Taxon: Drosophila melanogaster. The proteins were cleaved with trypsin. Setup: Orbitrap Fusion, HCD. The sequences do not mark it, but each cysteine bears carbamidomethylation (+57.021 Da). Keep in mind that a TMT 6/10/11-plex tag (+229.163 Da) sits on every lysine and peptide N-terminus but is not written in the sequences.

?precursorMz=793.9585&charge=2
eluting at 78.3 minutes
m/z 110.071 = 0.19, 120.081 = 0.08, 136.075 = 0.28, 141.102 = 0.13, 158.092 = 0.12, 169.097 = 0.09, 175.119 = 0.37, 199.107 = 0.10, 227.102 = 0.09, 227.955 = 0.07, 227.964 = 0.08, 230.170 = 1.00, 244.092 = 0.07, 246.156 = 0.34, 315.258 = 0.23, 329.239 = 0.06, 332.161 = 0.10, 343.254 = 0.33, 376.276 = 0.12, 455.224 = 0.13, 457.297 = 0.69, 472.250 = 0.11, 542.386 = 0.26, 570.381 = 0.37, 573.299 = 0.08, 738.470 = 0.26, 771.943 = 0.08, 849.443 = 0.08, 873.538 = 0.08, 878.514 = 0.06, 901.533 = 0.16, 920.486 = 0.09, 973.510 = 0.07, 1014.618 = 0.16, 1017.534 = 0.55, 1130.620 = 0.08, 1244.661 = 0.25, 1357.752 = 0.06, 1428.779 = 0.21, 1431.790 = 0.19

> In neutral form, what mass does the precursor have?
A neutral mass of 1585.902 Da follows from (m/z − 1.00728) × 2.

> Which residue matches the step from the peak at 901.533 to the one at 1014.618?
The separation is 113.085, consistent with leucine or isoleucine (L/I) at residue mass 113.084.

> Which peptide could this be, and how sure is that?
LNLPAYLTPEAR
Est. probability: 0.99

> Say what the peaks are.
136.075,imm(Y)
141.102,internal-PA-CO
158.092,y1-NH3
169.097,internal-PA
175.119,y1
199.107,internal-TP
227.102,internal-PE
230.170,whole tag
246.156,y2
315.258,a1
332.161,internal-PAY
343.254,b1
455.224,y4-NH3
457.297,b2
472.250,y4
542.386,a3
570.381,b3
573.299,y5
738.470,b5
849.443,y7
873.538,a6
901.533,b6
920.486,y8
1014.618,b7
1017.534,y9
1130.620,y10
1244.661,y11

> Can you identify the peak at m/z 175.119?
That peak, m/z 175.119, is y1: the last residue (R), charge 1+.

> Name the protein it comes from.
Ribosomal protein S6 kinase (S6k, P91656), residues 296 to 307.

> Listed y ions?
y1, y2, y4, y5, y7, y8, y9, y10 and y11.